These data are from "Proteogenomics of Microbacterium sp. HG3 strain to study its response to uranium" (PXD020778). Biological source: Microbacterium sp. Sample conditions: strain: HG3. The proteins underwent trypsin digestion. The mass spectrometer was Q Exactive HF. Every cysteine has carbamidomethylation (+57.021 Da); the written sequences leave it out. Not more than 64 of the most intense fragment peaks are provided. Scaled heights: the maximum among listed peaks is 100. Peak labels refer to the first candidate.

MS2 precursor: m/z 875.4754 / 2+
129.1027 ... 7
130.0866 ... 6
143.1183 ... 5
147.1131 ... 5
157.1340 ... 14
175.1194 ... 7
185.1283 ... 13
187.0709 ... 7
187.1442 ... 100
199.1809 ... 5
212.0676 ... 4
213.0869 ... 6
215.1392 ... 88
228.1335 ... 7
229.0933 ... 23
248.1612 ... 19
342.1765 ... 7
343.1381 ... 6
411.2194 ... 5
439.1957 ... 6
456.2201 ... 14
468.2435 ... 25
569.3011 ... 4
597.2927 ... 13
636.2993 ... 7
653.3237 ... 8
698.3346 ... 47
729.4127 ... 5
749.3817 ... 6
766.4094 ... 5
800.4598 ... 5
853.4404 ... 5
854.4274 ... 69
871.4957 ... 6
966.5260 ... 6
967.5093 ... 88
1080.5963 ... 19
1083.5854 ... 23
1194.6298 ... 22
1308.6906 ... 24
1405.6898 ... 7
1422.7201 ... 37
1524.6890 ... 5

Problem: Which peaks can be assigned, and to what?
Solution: y1 at 147.1131; y2 at 248.1612; y3 at 411.2194; y4 at 468.2435; y5 at 597.2927; y6 at 698.3346; y8 at 854.4274; y9 at 967.5093; y10 at 1080.5963; y11 at 1194.6298; y12 at 1308.6906; y13 at 1422.7201; b2 at 215.1392; y1-H2O at 129.1027; y1-NH3 at 130.0866; y13-NH3 at 1405.6898; b6-NH3 at 653.3237; b7-NH3 at 766.4094; a2 at 187.1442; int(Q(deam)G) at 187.0709; int(IN) at 228.1335; int(NN) at 229.0933; int(INN) at 342.1765; int(NNN) at 343.1381; int(INNN) at 456.2201

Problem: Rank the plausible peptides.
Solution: TLINNNIIGVTQ(deam)GYTK (99%)

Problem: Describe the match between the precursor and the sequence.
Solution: Theory gives m/z 875.4727; the error is then +3.1 ppm.

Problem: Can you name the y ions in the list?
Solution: y1, y2, y3, y4, y5, y6, y8, y9, y10, y11, y12 and y13.

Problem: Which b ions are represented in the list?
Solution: b2.

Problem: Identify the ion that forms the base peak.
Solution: The m/z 187.1442 peak is a2, meaning the first 2 residues (TL), charge 1+, minus CO.